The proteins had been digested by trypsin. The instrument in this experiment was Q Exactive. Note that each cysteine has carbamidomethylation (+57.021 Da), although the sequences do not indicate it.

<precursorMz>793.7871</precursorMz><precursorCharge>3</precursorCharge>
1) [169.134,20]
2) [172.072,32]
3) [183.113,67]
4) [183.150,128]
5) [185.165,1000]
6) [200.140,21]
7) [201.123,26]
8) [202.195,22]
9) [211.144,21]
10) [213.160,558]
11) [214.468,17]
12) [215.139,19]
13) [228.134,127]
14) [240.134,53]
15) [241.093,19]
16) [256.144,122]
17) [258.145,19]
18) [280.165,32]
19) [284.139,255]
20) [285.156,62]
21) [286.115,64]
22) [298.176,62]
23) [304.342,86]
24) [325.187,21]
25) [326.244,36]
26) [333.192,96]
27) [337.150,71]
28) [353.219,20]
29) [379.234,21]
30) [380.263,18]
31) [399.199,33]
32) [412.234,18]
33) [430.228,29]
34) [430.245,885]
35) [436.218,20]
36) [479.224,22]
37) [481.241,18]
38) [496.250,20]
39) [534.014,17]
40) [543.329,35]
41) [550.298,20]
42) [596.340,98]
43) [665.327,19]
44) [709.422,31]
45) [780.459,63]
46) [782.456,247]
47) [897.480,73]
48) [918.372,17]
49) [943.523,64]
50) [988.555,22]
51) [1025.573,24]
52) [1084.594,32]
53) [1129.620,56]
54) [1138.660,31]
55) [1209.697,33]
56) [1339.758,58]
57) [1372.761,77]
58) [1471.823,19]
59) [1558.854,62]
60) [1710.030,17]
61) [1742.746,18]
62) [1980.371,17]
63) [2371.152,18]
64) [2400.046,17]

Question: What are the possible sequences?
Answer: LVINGNPISVYALKDPAAIPWK - very high

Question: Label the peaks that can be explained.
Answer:
internal NG 172.072
internal IS-18 183.113
internal PI-28 183.150
a2 185.165
internal IN-28 200.140
internal IS 201.123
internal PI 211.144
b2 213.160
internal IN 228.134
internal PAA 240.134
internal PW-28 256.144
internal PIS-18 280.165
internal PW 284.139
internal ING 285.156
internal NGN 286.115
internal PIS 298.176
internal NPI 325.187
b3 326.244
y2 333.192
internal PAAI 353.219
internal INGN 399.199
y3-18 412.234
y3 430.245
y4 543.329
y7 782.456
y8 897.480
y9 1025.573
y10 1138.660
y11 1209.697
y12 1372.761
y13 1471.823
y14 1558.854

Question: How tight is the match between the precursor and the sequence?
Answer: That is an error of +1.4 ppm, since the calculated m/z is 793.7860.

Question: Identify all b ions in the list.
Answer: b2 and b3.

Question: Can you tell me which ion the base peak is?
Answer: The peak at m/z 185.165 is assigned to a2, which represents the first 2 residues (LV), charge 1+, minus CO.